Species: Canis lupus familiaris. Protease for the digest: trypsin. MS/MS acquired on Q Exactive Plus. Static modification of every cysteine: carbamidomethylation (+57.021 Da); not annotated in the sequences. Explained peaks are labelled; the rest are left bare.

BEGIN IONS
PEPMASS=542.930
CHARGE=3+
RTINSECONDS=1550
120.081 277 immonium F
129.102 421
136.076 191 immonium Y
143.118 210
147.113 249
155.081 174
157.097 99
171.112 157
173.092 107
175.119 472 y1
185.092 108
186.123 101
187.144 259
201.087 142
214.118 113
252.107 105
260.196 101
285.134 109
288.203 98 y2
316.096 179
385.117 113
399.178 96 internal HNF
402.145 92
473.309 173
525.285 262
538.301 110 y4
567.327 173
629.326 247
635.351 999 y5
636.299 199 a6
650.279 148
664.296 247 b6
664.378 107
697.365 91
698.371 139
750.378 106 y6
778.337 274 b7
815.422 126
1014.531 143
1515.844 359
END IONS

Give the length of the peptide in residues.
14 residues long.

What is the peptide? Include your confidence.
AGHNFHNVDPSYLR (0.99)

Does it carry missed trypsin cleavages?
No, none.

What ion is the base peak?
Identity of m/z 635.351: y5 - the last 5 residues (PSYLR), charge 1+.